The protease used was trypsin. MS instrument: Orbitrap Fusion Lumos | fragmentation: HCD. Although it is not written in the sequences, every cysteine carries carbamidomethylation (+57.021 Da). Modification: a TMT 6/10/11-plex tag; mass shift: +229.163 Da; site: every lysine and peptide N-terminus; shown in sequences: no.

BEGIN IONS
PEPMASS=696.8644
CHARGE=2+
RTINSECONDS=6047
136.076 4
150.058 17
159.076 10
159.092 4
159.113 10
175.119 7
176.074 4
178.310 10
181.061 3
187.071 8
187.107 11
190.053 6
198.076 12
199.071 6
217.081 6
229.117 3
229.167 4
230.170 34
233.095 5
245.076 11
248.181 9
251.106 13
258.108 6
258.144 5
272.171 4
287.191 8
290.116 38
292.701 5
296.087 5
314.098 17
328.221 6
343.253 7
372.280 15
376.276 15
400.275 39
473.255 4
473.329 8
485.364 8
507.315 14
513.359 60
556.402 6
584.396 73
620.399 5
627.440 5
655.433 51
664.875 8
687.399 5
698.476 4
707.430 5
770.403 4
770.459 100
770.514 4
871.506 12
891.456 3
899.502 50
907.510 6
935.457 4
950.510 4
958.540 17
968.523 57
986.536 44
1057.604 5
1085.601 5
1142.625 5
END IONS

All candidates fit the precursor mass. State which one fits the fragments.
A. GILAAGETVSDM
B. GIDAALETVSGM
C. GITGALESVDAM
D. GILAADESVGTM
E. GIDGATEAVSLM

D

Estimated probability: 99%
Annotated peaks: {"b6": 770.459, "b4": 584.396, "b3": 513.359, "b8-H2O": 968.523, "b5": 655.433, "b7": 899.502, "b8": 986.536, "b2": 400.275, "y3-H2O": 290.116, "intact tag": 230.170, "y1": 150.058, "a8": 958.540, "a2": 372.280, "y2": 251.106, "a7": 871.506, "internal SV": 187.107, "internal DE": 245.076, "internal SV-CO": 159.113, "internal GT": 159.076, "internal AD": 187.071, "b1": 287.191, "a3": 485.364, "internal AAD": 258.108, "internal ES-H2O": 199.071, "a4": 556.402, "internal ES": 217.081, "y2-H2O": 233.095, "internal VGT": 258.144, "a5": 627.440, "b9": 1085.601, "a9": 1057.604, "b10": 1142.625}